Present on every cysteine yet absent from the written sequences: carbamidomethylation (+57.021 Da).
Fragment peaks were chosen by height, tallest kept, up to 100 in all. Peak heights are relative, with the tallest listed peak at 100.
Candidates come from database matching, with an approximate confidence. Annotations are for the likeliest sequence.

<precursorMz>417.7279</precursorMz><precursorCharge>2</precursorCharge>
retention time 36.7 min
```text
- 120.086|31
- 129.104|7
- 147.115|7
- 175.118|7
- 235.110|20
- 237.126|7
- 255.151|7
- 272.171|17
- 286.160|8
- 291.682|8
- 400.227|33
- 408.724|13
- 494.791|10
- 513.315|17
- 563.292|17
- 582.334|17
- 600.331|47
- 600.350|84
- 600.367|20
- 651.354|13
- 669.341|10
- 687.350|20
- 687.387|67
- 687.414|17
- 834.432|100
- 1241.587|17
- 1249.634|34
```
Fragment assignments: y1 175.118, y2 272.171, y3 400.227, y4 513.315, y5 600.350, y6 687.387, b2 235.110, b5 563.292, y5-H2O 582.334, precursor-H2O^2+ 408.724
Matches:
* FSSLQPR | 99%
Chemical formula: C37H59N11O11 | Calculated mass: 833.4396 Da | Bond coverage: 6 of 6 | From protein: Receptor Mediated Endocytosis (D915_007309, A0A4E0R247) | Position in protein: 369-375 | Protein's organism: Fasciola hepatica | Order not shown by the fragments: none

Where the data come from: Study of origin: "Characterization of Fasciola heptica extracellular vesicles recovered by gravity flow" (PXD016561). Organism: Fasciola hepatica. Extracellular vesicles from 5 h adult worm excretory-secretory culture, concentrated by gravity flow dialysis (1000 kDa) and 0.2 µm filtered; in-solution trypsin digestion, C18 stage tip, nanoLC-ESI-MS/MS on Orbitrap Fusion, Mascot/Scaffold search. Sample conditions: material: extracellular vesicles from excretory-secretory products; time: adult stage, 5 h culture; extract: gravity flow dialysis isolation. The digestion used trypsin.